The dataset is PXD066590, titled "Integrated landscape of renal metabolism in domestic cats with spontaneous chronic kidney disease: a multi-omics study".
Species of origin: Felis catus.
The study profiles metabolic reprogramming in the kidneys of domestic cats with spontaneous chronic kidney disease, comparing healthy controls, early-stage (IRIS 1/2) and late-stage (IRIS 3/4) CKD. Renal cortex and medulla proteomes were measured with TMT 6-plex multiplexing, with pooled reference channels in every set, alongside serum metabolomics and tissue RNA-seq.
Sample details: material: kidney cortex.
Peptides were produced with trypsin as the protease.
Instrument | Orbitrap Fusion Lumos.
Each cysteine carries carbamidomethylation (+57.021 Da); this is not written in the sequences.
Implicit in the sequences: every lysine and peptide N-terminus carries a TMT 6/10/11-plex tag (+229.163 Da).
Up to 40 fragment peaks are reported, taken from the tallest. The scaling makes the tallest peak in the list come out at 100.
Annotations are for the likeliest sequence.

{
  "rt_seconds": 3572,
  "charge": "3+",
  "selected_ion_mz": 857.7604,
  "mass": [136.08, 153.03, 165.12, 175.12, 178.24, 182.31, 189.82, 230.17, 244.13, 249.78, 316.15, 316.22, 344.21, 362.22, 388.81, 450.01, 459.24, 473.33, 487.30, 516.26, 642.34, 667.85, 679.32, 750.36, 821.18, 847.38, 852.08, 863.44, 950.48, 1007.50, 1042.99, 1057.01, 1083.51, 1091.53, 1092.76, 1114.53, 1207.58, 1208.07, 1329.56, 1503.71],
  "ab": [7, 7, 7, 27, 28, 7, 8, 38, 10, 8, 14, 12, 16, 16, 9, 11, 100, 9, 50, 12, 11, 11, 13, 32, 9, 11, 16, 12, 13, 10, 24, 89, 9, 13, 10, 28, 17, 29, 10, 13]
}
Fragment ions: 136.08 (Y immonium) | 175.12 (y1) | 230.17 (tag ion) | 316.22 (a1) | 344.21 (b1) | 459.24 (b2) | 487.30 (y5) | 516.26 (b3) | 679.32 (b4) | 750.36 (b5) | 852.08 (precursor-NH3³⁺) | 863.44 (b6) | 950.48 (b7) | 1042.99 (b17²⁺) | 1057.01 (y20²⁺) | 1114.53 (y21²⁺) | 1503.71 (y14-NH3)
Sequence: NN[Deamidated]GYAISTPTSEQYRGDGIAAR, 90%
Mods: deamidation on N2 | Monoisotopic mass: 2570.2564 Da | Error: +1.2 ppm | Matched intensity: 65% | Protein: 2-oxoisovalerate dehydrogenase subunit alpha (TMEM91, A0ABI7XAC1) | Position in protein: 365-386 | Protein's organism: Felis catus | Observed mass: 2570.259 Da | Order not shown by the fragments: T8-D17, G18-A21